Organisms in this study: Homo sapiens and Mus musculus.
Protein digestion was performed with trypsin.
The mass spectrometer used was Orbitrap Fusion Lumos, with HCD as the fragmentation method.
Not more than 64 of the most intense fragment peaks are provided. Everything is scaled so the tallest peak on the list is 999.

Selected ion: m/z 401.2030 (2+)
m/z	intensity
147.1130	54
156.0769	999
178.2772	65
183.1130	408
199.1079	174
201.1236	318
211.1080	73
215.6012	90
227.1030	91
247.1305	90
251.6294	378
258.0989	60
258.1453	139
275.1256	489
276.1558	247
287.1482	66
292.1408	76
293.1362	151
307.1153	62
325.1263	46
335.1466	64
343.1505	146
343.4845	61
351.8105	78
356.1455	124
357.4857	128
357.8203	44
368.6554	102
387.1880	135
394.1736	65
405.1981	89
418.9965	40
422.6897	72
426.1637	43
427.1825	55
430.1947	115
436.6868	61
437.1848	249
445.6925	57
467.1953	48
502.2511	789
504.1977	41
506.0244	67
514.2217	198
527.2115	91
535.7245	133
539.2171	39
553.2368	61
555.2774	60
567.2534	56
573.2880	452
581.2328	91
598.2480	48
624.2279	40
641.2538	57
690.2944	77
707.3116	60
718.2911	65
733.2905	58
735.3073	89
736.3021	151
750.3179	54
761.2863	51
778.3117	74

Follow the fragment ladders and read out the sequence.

Charge 2+ and m/z 401.2030 put the neutral mass of the precursor at 800.391 Da.

y-ion series, C-terminus onward, starting at 19.018 (water plus a proton):
y1 147.1130: +128.0952 = K
y2 276.1558: +129.0428 = E
y3 405.1981: +129.0423 = E
y4 502.2511: +97.0530 = P
y5 573.2880: +71.0369 = A
Mass difference, last y ion to MH+: 228.11 = a gap (could be D + L/I, or E + V, or M + P, in either order)

Reading, N- to C-terminus: (228.11 Da)APEEK (unresolved stretches are given as masses).

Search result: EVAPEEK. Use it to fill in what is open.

EV accounts for the 228.11 gap (calc. 228.111).
The whole peptide comes to 800.392 Da, against 800.391 measured.

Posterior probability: 95%
Peak identities:
m/z 147.1130: y1
m/z 276.1558: y2
m/z 405.1981: y3
m/z 502.2511: y4
m/z 251.6294: y4 2+
m/z 573.2880: y5
m/z 287.1482: y5 2+
m/z 258.1453: y2-H2O
m/z 387.1880: y3-H2O
m/z 555.2774: y5-H2O
m/z 211.1080: b2-H2O
m/z 201.1236: a2
m/z 356.1455: int(PEE)
m/z 427.1825: int(APEE)